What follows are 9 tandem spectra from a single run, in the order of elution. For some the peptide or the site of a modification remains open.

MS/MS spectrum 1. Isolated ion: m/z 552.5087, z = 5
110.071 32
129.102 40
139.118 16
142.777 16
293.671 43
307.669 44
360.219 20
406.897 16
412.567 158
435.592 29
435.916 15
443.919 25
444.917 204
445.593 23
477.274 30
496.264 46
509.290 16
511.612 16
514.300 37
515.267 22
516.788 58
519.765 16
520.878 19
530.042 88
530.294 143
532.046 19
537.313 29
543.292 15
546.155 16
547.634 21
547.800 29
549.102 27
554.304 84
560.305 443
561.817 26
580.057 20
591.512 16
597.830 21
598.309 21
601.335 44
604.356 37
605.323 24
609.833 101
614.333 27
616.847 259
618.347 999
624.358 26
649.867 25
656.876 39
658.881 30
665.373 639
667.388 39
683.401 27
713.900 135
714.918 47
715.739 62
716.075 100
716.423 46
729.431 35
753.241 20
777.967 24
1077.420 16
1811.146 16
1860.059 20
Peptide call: KREEAPSLRPAPPPISGGGYRARPAK [strong, 90%]
Formula: C121H200N40O34 | Error: -2.9 ppm | Observed mass: 2757.507 Da
Peak labels: {"618.347": "b11(2+)", "665.373": "y13(2+)", "560.305": "y11(2+)", "616.847": "y12(2+)", "444.917": "b12(3+)", "412.567": "b11(3+)", "713.900": "y14(2+)", "609.833": "b11-NH3(2+)", "716.075": "y21(3+)+i", "715.739": "y21(3+)", "516.788": "y10(2+)", "307.669": "b5(2+)", "129.102": "y1-H2O", "477.274": "b13(3+)", "614.333": "b5", "549.102": "precursor-NH3(5+)", "443.919": "y13(3+)", "543.292": "b4"}

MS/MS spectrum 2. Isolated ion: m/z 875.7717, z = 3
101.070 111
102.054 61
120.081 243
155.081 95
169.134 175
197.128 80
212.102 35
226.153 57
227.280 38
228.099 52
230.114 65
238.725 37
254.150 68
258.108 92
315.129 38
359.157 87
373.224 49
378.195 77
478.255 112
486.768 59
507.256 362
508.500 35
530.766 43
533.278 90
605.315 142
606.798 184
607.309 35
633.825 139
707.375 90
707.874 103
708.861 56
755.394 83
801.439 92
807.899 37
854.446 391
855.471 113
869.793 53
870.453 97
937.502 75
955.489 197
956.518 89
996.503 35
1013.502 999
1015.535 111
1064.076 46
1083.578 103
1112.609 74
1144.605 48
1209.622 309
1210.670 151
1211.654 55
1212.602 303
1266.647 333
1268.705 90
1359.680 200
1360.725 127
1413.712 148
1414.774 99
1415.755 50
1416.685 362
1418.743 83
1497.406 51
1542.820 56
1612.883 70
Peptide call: [Acetyl]-ANSVRNAVTQEFGPVPDTARYYK [strong, 90%]
Formula: C116H177N33O37 | Error: -1.9 ppm | Observed mass: 2624.293 Da
Peak labels: {"1013.502": "y8", "854.446": "b8", "1416.685": "b13", "507.256": "y8(2+)", "1266.647": "y11", "1209.622": "y10", "1212.602": "b11", "120.081": "imm F", "1359.680": "b12", "955.489": "b9", "606.798": "b11(2+)", "169.134": "internal PV-CO", "1413.712": "y12", "605.315": "y10(2+)", "633.825": "y11(2+)", "478.255": "b9(2+)", "101.070": "imm Q", "707.874": "y12(2+)+i", "155.081": "internal GP", "258.108": "internal QE", "801.439": "y6", "707.375": "y12(2+)", "533.278": "b10-H2O(2+)", "359.157": "internal TQE", "755.394": "b7", "197.128": "internal PV", "378.195": "b7(2+)", "937.502": "b9-H2O", "254.150": "internal GPV", "230.114": "internal TQ", "102.054": "imm E", "228.099": "b2", "315.129": "b3", "212.102": "internal TQ-H2O"}

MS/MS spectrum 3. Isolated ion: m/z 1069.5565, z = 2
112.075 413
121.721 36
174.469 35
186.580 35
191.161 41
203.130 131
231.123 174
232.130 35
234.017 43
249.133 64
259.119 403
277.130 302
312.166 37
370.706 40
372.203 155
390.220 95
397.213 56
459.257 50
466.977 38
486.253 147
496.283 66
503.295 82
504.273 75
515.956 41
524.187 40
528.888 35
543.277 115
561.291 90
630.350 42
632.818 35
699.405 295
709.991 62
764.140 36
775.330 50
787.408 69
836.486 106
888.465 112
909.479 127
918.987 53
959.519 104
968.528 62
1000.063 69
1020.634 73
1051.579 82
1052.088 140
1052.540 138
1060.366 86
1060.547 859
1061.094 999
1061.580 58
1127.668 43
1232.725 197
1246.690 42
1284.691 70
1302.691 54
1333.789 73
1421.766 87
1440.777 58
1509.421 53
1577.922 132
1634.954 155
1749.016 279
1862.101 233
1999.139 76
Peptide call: [Acetyl]-PHINGPFTPDLAHPVAEVGK [weak, 60%]; else none of these [weak, 40%]
Observed mass: 2137.098 Da
Peak labels: {"1060.547": "precursor-H2O(2+)", "112.075": "a1", "259.119": "b2-H2O", "277.130": "b2", "699.405": "y7", "372.203": "b3-H2O", "486.253": "b4-H2O", "543.277": "b5-H2O", "390.220": "b3", "249.133": "a2"}

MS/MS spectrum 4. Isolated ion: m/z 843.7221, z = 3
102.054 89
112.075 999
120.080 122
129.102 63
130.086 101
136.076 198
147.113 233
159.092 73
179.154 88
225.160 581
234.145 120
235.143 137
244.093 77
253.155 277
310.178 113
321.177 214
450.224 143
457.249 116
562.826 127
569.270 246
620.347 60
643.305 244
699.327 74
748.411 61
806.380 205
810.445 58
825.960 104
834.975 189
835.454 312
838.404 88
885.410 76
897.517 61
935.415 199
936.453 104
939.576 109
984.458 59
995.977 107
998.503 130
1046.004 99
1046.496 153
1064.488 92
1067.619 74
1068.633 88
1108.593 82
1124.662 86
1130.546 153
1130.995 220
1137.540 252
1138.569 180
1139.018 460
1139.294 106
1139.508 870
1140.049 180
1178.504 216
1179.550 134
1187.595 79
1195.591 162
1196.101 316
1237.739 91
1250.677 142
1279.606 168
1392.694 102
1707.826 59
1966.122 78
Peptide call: [Acetyl]-PIWTRNPDDITNEEYGEFYK [strong, 90%]
Formula: C115H161N27O38 | Error: -2.0 ppm | Observed mass: 2528.144 Da
Peak labels: {"112.075": "a1", "225.160": "a2", "1139.018": "y18(2+)", "253.155": "b2", "1137.540": "b9", "569.270": "b9(2+)", "643.305": "y5", "147.113": "y1", "1178.504": "y9", "806.380": "y6", "935.415": "y7", "136.076": "imm Y", "235.143": "b2-H2O", "120.080": "imm F", "457.249": "y3", "310.178": "y2", "130.086": "y1-NH3", "102.054": "imm E", "244.093": "internal NE", "159.092": "imm W", "129.102": "y1-H2O"}

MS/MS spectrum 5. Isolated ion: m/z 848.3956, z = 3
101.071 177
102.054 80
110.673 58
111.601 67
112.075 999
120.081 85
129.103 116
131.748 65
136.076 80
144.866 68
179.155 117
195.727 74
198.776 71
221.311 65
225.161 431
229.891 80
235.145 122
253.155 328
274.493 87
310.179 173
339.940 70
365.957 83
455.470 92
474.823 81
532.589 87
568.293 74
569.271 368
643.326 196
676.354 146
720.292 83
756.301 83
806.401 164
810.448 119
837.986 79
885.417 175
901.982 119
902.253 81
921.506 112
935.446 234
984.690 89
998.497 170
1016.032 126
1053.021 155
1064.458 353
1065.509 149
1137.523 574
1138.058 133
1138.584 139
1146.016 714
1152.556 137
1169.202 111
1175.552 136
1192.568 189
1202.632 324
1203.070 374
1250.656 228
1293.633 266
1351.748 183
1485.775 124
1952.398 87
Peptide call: [Acetyl]-PIWTRNPDDITQEEYGEFYK [weak, 60%]; else none of these [weak, 40%]
Observed mass: 2542.165 Da
Peak labels: {"112.075": "a1", "1146.016": "y18(2+)", "1137.523": "b9", "225.161": "a2", "569.271": "b9(2+)", "1064.458": "y8", "253.155": "b2", "101.071": "imm Q", "310.179": "y2", "235.145": "b2-H2O", "129.103": "y1-H2O", "120.081": "imm F", "102.054": "imm E", "136.076": "imm Y"}

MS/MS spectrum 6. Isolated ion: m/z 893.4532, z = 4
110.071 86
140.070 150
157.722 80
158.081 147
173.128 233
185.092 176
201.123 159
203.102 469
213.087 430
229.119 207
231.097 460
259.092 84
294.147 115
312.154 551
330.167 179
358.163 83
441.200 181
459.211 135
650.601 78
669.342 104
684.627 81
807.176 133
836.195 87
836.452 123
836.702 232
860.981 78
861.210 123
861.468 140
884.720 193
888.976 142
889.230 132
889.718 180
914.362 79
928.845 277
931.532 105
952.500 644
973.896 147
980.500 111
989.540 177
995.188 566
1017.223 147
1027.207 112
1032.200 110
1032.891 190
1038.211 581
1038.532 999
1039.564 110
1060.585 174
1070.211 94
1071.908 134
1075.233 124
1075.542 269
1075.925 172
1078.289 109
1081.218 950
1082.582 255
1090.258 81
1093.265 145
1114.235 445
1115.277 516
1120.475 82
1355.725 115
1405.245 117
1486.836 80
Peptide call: ETVEEQASTTERVFQDRQYQIDAAIVRIM[Oxidation]K [weak, 60%]; else none of these [weak, 40%]
Observed mass: 3569.784 Da
Peak labels: {"1081.218": "y27(3+)", "952.500": "y24(3+)", "1038.211": "y26(3+)", "995.188": "y25(3+)", "312.154": "b3-H2O", "203.102": "a2", "231.097": "b2", "1114.235": "y28(3+)", "213.087": "b2-H2O", "173.128": "internal TV-CO", "229.119": "internal VE", "441.200": "b4-H2O", "330.167": "b3", "201.123": "internal TV", "459.211": "b4", "294.147": "y2", "259.092": "internal EE", "358.163": "internal VEE", "860.981": "y14(2+)"}

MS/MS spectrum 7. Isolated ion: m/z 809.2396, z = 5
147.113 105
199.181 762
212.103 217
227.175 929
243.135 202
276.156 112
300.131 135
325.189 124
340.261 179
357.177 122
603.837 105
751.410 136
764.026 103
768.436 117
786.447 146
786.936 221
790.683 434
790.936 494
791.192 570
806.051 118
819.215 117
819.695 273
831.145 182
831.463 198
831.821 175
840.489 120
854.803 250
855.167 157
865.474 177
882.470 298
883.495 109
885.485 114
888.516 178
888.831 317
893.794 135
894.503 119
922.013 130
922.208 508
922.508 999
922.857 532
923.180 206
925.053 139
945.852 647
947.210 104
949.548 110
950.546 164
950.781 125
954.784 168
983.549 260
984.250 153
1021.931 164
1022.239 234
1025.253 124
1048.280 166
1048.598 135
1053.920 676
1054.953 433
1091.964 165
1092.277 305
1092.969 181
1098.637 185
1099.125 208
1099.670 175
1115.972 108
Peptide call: LLLENNANPN[Deamidated]LATTAGHTPLHIAAREGHVETVLALLEK [weak, 60%]; else LLLENNANPNLATTAGHTPLHIAAREGHVETVLALLEK isolated at M+1 [very weak, 25%]; else none of these [very weak, 15%]
Observed mass: 4041.162 Da
Peak labels, taking the likeliest candidate: {"227.175": "b2", "199.181": "a2", "945.852": "y27(3+)", "1092.277": "y31(3+)", "882.470": "b8", "983.549": "y28(3+)", "854.803": "y24(3+)", "1098.637": "y20(2+)", "831.145": "y23(3+)", "340.261": "b3", "751.410": "b7-NH3", "300.131": "internal NNA", "357.177": "internal LEN", "768.436": "b7", "276.156": "y2", "147.113": "y1"}

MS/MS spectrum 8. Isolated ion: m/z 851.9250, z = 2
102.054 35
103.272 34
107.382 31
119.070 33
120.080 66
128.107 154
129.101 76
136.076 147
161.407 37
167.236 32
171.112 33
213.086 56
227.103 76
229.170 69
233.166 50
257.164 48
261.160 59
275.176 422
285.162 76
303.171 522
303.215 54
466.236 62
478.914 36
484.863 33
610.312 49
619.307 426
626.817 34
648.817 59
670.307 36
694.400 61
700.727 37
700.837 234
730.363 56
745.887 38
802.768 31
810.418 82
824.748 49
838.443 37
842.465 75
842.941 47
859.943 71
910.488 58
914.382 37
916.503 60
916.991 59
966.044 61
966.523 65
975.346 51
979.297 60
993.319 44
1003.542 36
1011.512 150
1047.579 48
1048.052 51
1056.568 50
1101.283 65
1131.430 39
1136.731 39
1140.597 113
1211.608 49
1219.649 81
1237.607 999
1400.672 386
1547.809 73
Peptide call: [Acetyl]-IFYPETTDIYDRK [strong, 90%]
Formula: C79H115N17O25 | Error: +6.1 ppm | Observed mass: 1701.835 Da
Peak labels: {"1237.607": "y10", "303.171": "b2", "619.307": "y10(2+)", "275.176": "a2", "1400.672": "y11", "700.837": "y11(2+)", "128.107": "a1", "1011.512": "y8", "136.076": "imm Y", "129.101": "y1-H2O", "227.103": "internal PE", "285.162": "b2-H2O", "120.080": "imm F", "466.236": "b3", "303.215": "y2", "102.054": "imm E"}

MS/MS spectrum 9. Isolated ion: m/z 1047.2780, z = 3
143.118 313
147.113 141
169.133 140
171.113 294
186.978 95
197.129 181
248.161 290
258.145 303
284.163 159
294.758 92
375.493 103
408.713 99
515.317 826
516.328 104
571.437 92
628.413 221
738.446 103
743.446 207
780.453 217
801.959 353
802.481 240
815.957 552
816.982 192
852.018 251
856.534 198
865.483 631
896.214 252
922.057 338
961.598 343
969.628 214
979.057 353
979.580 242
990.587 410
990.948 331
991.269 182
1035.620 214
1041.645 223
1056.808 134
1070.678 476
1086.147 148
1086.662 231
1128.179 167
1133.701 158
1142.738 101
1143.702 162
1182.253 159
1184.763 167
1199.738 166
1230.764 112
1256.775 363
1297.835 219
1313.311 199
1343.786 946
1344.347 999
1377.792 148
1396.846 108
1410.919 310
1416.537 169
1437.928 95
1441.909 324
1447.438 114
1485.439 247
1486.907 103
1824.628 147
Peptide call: GISPVPINLRVYSPHVLNLTLIDLPGITK [strong, 90%]
Formula: C146H243N37O39 | Error: -1.5 ppm | Observed mass: 3138.812 Da
Peak labels: {"1343.786": "y24(2+)", "515.317": "y5", "865.483": "b16(2+)", "815.957": "b15(2+)", "979.057": "b18(2+)", "143.118": "a2", "258.145": "b3", "171.113": "b2", "248.161": "y2", "284.163": "internal SPV", "147.113": "y1"}

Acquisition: The sample was sourced from Homo sapiens. Enzyme: trypsin. Ion dissociation was performed by HCD.